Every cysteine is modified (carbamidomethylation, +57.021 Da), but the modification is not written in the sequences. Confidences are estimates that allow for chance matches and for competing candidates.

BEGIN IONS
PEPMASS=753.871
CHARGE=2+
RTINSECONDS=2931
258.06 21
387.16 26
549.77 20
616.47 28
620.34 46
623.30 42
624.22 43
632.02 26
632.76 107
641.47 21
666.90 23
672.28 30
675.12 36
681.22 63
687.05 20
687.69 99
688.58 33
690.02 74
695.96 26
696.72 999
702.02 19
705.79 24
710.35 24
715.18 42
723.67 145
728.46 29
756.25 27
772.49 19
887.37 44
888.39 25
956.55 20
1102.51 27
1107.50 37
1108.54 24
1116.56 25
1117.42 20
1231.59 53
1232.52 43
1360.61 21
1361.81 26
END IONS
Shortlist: {"DKRWGIMSQEEK": "high"}
Theoretical neutral mass: 1505.7297 Da
Bond coverage: 8 of 11
Organism: Schizosaccharomyces pombe
Precursor neutral mass: 1505.727 Da
Order not fixed by the main ion series: W4-I6, S8-Q9
Ion assignments:
ion	m/z
y2-H2O	258.06
y3-H2O	387.16
y5	620.34
y10-H2O++	623.30
y10++	632.76
y11-H2O++ or y11-NH3++	687.69
y11++	696.72
a6	728.46
b6	756.25
b7	887.37
b7 13C	888.39
b8-H2O	956.55
b9	1102.51
y9	1107.50
y9 13C	1108.54
b10	1231.59
b10 13C	1232.52
b11	1360.61

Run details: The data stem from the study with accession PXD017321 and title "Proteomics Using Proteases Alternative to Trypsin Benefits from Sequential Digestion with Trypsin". Species of origin: Schizosaccharomyces pombe OY26. Sample details: strain: oy26; material: whole cell lysate; extract: in-gel digest with AspN. Cleavage enzyme: Asp-N. The instrument in this experiment was LTQ Orbitrap Elite; ions were fragmented by CID. The fragment scans are low resolution (about ±0.5 m/z).